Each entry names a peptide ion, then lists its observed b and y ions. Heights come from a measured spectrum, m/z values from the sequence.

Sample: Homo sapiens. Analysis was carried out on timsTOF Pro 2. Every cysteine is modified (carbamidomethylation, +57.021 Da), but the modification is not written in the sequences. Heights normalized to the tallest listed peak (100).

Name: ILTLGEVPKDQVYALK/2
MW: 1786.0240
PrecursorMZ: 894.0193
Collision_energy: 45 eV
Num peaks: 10
227.175 53 b2
328.223 87 b3
331.234 55 y3
494.297 40 y4
627.371 100 b6
726.440 60 b7
1061.599 46 y9
1160.667 47 y10
1293.741 64 b12
1560.863 64 y14

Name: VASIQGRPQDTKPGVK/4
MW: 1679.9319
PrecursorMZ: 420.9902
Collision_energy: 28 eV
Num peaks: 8
303.203 68 y3
400.255 52 y4
591.833 66 y11++
629.398 100 y6
655.862 66 y12++
712.404 57 y13++
712.410 37 b7
872.484 33 y8

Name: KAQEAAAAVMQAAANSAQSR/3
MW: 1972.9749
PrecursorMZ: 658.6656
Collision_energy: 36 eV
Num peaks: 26
262.151 24 y2
371.198 33 b8++
390.210 33 y3
420.732 47 b9++
461.247 35 y4
502.249 24 y10++
528.278 29 b5
548.279 27 y5
550.282 37 b11++
585.800 26 b12++
599.315 30 b6
662.322 47 y6
670.352 48 b7
733.359 50 y7
741.389 75 b8
804.396 100 y8
840.457 38 b9
875.433 44 y9
900.439 18 b19++
923.447 25 y19++
971.498 17 b10
1003.492 20 y10
1099.556 21 b11
1134.532 16 y11
1170.594 13 b12
1312.668 19 b14

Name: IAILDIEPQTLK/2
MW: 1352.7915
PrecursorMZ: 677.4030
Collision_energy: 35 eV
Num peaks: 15
260.197 40 y2
298.213 100 b3
361.245 40 y3
411.297 29 b4
489.303 20 y4
526.324 30 b5
586.356 89 y5
639.408 24 b6
715.398 64 y6
768.450 21 b7
828.483 39 y7
943.509 45 y8
1056.594 30 y9
1169.678 25 y10
1240.715 13 y11

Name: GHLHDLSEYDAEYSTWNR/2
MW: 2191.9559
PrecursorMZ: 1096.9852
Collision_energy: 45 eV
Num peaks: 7
445.231 85 b4
560.258 58 b5
576.289 100 y4
826.384 65 y6
889.416 7 b8
1026.464 51 y8
1167.506 26 b10

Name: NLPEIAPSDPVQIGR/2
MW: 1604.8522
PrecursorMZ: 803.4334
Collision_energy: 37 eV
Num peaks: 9
345.224 18 y3
454.230 30 b4
567.314 31 b5
638.351 100 b6
669.404 43 y6
968.516 58 y9
1039.553 40 y10
1152.637 29 y11
1261.642 47 b12

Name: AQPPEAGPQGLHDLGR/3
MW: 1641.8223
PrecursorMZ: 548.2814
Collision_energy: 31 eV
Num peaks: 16
299.159 56 y5++
345.224 32 y3
460.251 22 y4
496.767 70 y9++
525.278 42 y10++
560.797 72 y11++
597.310 38 y5
625.318 42 y12++
673.844 34 y13++
710.394 29 y6
722.371 100 y14++
767.416 26 y7
895.474 19 y8
992.527 36 y9
1049.549 23 y10
1120.586 41 y11

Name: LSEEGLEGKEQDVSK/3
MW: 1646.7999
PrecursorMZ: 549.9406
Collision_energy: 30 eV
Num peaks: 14
333.213 58 y3
445.733 75 y8++
448.240 22 y4
516.230 75 b5
536.761 100 b10++
595.307 97 y11++
659.828 63 y12++
705.341 60 y6
724.349 78 y13++
767.865 96 y14++
815.378 60 b8
833.436 59 y7
890.458 24 y8
1019.500 48 y9

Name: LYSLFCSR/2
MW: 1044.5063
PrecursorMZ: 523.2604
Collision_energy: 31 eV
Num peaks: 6
262.151 76 y2
277.155 77 b2
569.250 46 y4
682.334 66 y5
769.366 100 y6
932.429 53 y7

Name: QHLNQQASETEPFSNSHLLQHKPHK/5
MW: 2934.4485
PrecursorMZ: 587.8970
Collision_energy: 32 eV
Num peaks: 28
266.125 100 b2
284.172 79 y2
311.159 51 b5++
375.188 75 b6++
379.209 56 b3
381.224 45 y3
410.707 79 b7++
493.252 52 b4
500.806 40 y8++
509.319 41 y4
612.852 46 y10++
621.310 11 b5
646.378 44 y5
669.873 61 y11++
713.389 13 y12++
749.369 45 b6
774.437 44 y6
786.923 45 y13++
799.366 27 b14++
820.406 54 b7
835.450 63 y14++
887.521 39 y7
899.971 44 y15++
907.438 20 b8
950.495 50 y16++
968.433 53 b17++
1058.532 46 y18++
1224.696 32 y10

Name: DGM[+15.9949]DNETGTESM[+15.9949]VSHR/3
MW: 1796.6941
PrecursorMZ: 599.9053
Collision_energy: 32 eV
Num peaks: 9
399.210 43 y3
431.198 86 y7++
498.278 61 y4
510.232 91 y9++
549.161 79 b5
645.314 100 y5
732.346 22 y6
739.812 90 y13++
861.388 45 y7

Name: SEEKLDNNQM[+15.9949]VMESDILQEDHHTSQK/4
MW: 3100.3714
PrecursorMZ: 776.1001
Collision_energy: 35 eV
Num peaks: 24
463.251 42 y4
465.712 19 b8++
491.223 65 y8++
529.741 81 b9++
587.304 46 b5
600.310 56 y5
603.259 66 b10++
611.794 100 y10++
652.793 73 b11++
668.336 79 y11++
702.330 94 b6
737.369 57 y6
769.366 70 y13++
816.373 48 b7
833.887 76 y14++
852.396 49 y7
883.864 67 b15++
899.407 79 y15++
930.416 43 b8
948.941 90 y16++
1022.459 37 y17++
1058.475 15 b9
1109.497 53 y9
1205.510 46 b10